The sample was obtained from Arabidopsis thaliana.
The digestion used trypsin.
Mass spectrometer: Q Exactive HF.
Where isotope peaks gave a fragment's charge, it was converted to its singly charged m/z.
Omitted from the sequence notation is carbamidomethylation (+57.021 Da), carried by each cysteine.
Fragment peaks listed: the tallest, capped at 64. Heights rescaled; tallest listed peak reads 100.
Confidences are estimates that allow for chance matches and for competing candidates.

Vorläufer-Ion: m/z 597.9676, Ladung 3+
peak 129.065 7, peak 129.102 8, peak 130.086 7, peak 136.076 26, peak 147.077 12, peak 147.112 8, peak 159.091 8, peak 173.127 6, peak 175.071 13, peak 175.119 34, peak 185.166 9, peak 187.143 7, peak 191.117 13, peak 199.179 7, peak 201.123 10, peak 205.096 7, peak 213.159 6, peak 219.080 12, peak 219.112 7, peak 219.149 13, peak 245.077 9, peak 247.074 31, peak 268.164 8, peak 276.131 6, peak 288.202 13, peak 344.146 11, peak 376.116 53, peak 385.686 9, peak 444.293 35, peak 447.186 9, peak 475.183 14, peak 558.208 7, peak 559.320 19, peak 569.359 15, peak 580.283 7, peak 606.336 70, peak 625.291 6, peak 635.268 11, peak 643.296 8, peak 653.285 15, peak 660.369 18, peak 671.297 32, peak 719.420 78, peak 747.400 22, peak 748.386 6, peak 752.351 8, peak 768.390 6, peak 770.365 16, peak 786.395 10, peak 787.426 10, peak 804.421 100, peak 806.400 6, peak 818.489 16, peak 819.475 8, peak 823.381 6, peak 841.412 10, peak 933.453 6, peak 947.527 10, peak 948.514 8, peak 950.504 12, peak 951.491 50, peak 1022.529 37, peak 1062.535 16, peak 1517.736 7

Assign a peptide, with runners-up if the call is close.
1. SSGGDGPLVAFGSTDGVIR (confidence 99%)

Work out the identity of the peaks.
147.077 is a2, 175.071 is b2, 175.119 is y1, 185.166 is int(LV-CO), 191.117 is int(AF-CO), 205.096 is int(FG), 213.159 is int(LV), 219.112 is int(AF), 268.164 is int(GPL), 288.202 is y2, 444.293 is y4, 559.320 is y5, 653.285 is b8-H2O, 660.369 is y6, 671.297 is b8, 747.400 is y7, 752.351 is b9-H2O, 770.365 is b9, 804.421 is y8, 841.412 is b10, 951.491 is y9, 1022.529 is y10

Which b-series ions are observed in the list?
b2, b8, b9 and b10.

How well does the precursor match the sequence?
Compared with the calculated m/z (597.9672), the error amounts to +0.6 ppm.